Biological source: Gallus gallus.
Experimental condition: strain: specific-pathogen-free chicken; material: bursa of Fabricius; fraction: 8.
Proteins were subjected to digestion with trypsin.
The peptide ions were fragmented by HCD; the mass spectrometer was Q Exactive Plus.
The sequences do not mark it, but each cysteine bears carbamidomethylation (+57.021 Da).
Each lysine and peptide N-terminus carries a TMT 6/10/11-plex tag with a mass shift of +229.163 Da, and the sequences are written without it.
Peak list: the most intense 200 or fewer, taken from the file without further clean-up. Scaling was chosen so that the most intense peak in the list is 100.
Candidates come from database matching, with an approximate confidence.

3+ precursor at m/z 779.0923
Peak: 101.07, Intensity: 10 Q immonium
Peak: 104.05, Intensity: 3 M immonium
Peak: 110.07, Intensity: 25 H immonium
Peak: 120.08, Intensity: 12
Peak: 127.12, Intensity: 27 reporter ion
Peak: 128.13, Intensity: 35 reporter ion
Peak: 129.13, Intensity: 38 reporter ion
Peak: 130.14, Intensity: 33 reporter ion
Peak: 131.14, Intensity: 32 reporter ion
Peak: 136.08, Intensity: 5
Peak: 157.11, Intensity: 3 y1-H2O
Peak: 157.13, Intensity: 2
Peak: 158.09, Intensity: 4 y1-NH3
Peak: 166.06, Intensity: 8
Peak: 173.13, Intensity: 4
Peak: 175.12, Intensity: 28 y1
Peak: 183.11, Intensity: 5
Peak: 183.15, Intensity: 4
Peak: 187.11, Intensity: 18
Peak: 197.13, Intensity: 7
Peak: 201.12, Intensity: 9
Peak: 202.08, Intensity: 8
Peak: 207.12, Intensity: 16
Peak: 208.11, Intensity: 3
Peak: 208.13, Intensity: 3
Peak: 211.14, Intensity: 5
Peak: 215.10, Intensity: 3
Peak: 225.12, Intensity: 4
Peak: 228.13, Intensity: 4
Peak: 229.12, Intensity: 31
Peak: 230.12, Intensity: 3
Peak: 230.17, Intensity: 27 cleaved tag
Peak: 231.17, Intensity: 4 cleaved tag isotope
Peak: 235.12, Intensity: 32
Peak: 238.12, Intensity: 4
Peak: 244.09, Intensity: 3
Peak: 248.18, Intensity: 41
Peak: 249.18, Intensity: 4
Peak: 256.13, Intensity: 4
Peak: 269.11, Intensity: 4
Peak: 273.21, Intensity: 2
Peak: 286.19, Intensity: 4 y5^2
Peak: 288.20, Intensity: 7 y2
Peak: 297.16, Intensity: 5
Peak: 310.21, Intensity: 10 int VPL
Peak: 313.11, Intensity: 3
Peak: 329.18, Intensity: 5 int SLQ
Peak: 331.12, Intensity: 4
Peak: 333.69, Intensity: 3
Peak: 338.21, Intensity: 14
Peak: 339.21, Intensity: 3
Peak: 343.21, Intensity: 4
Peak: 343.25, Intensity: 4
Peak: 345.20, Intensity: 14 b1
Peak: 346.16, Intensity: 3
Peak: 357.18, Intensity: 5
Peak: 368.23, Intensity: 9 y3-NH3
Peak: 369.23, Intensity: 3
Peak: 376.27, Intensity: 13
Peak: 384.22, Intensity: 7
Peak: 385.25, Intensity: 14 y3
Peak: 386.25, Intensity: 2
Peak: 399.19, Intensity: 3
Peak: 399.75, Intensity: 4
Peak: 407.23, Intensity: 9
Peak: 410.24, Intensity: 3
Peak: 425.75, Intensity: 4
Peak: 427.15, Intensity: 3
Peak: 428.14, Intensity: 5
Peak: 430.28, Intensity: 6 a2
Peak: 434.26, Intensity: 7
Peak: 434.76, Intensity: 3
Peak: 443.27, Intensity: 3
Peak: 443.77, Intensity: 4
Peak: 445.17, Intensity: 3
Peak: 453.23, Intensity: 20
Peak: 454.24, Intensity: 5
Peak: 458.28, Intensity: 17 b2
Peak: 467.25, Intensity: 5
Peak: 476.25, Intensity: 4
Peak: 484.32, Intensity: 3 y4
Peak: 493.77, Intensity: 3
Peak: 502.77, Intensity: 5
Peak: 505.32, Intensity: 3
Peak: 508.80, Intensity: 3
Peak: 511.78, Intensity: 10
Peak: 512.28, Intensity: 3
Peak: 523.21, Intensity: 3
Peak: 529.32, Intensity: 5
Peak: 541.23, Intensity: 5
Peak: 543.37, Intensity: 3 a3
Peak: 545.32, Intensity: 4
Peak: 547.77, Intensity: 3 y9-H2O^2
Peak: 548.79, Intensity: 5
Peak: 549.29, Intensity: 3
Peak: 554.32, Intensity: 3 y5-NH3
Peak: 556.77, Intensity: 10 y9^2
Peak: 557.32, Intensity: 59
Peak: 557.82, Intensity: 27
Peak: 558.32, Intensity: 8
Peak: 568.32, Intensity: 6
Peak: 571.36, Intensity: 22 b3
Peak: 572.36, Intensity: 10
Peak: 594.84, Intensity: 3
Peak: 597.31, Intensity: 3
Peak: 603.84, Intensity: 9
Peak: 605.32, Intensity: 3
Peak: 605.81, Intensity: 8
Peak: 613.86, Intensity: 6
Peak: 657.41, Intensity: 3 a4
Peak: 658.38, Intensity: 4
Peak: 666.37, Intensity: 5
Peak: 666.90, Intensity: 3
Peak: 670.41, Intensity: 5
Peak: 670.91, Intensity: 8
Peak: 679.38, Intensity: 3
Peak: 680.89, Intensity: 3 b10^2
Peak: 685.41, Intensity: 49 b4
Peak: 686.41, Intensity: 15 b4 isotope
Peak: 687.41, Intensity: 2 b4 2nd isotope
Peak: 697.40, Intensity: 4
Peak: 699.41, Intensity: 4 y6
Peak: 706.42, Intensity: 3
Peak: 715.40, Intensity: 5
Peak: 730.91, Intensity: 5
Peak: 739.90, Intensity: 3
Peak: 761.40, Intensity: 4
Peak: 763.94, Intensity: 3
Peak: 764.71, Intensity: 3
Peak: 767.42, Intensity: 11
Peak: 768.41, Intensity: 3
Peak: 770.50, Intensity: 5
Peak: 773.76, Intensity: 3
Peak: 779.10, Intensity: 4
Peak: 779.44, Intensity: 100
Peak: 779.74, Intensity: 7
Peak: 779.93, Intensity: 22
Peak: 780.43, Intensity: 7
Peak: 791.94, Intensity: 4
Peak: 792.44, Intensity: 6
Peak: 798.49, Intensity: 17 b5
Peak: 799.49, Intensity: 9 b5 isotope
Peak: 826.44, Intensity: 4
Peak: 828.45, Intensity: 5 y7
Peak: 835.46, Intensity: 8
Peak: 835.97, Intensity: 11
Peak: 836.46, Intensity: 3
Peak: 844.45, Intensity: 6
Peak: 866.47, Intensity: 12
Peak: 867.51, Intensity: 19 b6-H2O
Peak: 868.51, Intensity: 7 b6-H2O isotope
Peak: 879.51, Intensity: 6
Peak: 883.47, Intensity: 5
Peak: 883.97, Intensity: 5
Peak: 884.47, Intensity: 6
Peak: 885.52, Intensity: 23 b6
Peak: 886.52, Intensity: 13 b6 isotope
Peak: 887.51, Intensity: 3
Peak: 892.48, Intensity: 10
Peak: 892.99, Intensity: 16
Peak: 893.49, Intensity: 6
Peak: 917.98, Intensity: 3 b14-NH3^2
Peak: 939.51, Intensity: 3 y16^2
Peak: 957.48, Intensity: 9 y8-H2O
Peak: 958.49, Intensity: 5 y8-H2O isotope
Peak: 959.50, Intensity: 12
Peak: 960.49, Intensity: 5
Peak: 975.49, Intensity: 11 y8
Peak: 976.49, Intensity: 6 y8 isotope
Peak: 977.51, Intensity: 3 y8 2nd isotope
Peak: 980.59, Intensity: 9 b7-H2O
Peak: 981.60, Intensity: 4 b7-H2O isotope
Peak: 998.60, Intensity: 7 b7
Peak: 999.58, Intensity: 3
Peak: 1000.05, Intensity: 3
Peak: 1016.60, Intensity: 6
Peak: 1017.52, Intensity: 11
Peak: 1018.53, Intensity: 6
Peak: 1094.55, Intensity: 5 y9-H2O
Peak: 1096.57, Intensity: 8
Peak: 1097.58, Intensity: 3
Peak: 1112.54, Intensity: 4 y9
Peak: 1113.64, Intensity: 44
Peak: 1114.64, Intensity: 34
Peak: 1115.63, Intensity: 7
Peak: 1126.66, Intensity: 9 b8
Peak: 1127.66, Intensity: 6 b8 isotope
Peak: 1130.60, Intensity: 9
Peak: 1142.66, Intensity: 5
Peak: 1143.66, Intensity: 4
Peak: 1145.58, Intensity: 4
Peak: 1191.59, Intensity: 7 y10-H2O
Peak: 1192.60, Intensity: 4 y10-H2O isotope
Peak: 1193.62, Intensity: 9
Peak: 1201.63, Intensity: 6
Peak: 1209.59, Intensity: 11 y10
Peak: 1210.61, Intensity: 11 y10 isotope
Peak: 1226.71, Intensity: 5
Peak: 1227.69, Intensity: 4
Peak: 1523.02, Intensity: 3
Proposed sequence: DLLNLSLQPHM(+15.99)EQSVPLR, 98%
Calculated monoisotopic mass: 2334.2569 Da
Precursor mass error: -0.8 ppm
Intensity explained: 38%
Bonds covered: 17 of 17